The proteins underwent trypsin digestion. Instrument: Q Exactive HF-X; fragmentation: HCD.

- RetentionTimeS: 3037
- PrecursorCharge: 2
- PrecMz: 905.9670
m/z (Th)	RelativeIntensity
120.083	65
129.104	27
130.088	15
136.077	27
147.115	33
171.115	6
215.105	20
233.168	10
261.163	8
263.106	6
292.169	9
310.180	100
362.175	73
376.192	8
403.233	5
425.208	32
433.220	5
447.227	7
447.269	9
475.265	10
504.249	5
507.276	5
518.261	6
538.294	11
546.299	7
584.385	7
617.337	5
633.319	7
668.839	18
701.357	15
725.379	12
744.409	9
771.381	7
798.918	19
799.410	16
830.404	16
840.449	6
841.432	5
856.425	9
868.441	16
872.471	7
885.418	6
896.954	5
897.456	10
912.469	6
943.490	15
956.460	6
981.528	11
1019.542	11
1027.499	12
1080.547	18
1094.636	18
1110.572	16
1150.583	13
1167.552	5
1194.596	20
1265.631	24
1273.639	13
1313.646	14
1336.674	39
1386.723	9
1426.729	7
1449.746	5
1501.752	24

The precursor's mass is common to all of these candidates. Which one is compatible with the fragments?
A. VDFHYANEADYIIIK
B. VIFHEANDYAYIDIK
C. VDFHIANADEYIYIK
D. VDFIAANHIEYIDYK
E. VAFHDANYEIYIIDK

Chosen: D (VDFIAANHIEYIDYK).

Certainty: secure
What each peak is:
y1 +K: 147.12
y2 +Y: 310.18
y3 +D: 425.21
y4 +I: 538.29
y5 +Y: 701.36
y6 +E: 830.40
y7 +I: 943.49
y8 +H: 1080.55
y9 +N: 1194.60
y10 +A: 1265.63
y10 2+: 633.32
y11 +A: 1336.67
y11 2+: 668.84
y12 +I: 1449.75
y12 2+: 725.38
y13 2+ +F: 798.92
y14 2+ +D: 856.43
b2 +VD: 215.11
b3 +F: 362.18
b4 +I: 475.27
b5 +A: 546.30
b6 +A: 617.34
b8 +NH: 868.44
b9 +I: 981.53
b10 +E: 1110.57
b11 +Y: 1273.64
b12 +I: 1386.72
b13 +D: 1501.75
y1-H2O: 129.10
y1-NH3: 130.09
y2-H2O: 292.17
a4: 447.27
a8: 840.45
prec-H2O 2+: 896.95
prec-NH3 2+: 897.46
int. FI-CO: 233.17
int. FI: 261.16
int. DF: 263.11
int. DFI: 376.19
int. DFIA: 447.23
Imm-F: 120.08
Imm-Y: 136.08